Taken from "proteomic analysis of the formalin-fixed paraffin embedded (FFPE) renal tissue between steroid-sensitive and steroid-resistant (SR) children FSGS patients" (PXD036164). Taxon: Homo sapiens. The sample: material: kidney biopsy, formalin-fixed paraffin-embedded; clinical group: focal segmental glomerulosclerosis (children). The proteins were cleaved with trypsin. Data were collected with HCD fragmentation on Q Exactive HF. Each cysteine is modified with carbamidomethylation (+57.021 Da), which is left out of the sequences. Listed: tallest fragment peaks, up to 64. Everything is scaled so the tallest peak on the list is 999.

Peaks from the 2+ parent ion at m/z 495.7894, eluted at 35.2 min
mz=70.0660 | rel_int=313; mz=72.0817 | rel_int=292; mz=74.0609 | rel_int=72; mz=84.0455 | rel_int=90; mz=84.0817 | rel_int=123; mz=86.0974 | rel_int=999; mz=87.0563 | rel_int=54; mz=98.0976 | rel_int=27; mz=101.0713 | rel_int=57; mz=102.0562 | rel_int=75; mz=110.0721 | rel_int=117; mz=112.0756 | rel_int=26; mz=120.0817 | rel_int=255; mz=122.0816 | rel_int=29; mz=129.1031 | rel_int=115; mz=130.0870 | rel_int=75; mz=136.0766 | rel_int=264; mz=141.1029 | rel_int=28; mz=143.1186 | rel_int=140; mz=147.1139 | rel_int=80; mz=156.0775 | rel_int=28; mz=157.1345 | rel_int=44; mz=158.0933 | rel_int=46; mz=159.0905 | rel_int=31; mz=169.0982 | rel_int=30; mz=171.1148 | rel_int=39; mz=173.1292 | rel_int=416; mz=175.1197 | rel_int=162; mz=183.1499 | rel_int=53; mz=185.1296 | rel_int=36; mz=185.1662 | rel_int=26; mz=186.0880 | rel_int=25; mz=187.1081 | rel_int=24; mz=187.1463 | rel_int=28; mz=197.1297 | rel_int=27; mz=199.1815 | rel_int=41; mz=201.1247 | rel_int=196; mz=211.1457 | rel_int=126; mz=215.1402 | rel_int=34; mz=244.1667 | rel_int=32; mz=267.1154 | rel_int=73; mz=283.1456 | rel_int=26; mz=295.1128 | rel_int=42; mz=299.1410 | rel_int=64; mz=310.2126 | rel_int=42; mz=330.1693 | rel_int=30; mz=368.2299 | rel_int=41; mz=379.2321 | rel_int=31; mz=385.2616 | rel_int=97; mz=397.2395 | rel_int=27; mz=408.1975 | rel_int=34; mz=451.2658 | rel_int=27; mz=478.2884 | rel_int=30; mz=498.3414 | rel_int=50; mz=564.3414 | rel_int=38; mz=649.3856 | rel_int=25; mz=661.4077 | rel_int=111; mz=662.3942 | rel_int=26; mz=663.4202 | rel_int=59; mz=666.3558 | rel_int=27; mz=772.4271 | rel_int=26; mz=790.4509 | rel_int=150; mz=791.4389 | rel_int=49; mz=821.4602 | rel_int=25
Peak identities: 175.1197 = y(1), 385.2616 = y(3), 498.3414 = y(4), 661.4077 = y(5), 790.4509 = y(6), 201.1247 = b(2), 330.1693 = b(3), 158.0933 = y(1)-17, 368.2299 = y(3)-17, 173.1292 = a(2), 183.1499 = internal LP-28, 211.1457 = internal LP, 70.0660 = immonium P, 84.0455 = immonium E-18, 86.0974 = immonium L/I, 102.0562 = immonium E, 136.0766 = immonium Y
Best hit: SLEYLPLR
ID confidence: 99%
Molecular formula: C46H75N11O13; Calculated mass: 989.5546 Da; Intensity explained: 55%; Bond coverage: 5 of 7; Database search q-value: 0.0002; Protein: Dephospho-CoA kinase domain-containing protein (DCAKD, Q8WVC6); Position in protein: 199-206; Organism: Homo sapiens; Observed mass: 989.564 Da